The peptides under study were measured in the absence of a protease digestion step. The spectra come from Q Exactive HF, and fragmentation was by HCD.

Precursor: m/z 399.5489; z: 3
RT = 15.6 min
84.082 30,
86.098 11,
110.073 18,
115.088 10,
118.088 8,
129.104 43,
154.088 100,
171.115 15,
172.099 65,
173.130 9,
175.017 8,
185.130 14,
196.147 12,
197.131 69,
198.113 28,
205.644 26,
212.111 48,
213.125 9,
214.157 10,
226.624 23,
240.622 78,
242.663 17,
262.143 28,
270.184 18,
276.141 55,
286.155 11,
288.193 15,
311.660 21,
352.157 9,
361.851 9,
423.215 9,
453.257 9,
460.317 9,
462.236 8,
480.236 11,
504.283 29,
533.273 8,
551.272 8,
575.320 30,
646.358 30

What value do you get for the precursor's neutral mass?
The calculation (m/z − 1.00728) × 3 returns 1195.625 Da.

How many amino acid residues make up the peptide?
Peptide length = 11 residues.

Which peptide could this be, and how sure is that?
REHGAAASERL
Probability correct: 99%

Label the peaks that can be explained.
b4²⁺ (240.622) | b5²⁺ (276.141) | b3²⁺ (212.111) | y5 (575.320) | y6 (646.358) | y4 (504.283) | b6²⁺ (311.660) | immonium H (110.073) | b2 (286.155) | immonium L/I (86.098) | b4 (480.236) | b3 (423.215) | b5 (551.272) | b10²⁺ (533.273)

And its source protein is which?
RNA-binding protein 27 (RBM27, Q9P2N5), residues 433 to 443.

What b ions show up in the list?
b2, b3, b4, b5, b6 and b10.

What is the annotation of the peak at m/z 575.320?
m/z 575.320 is labelled y5, which refers to the last 5 residues (ASERL), charge 1+.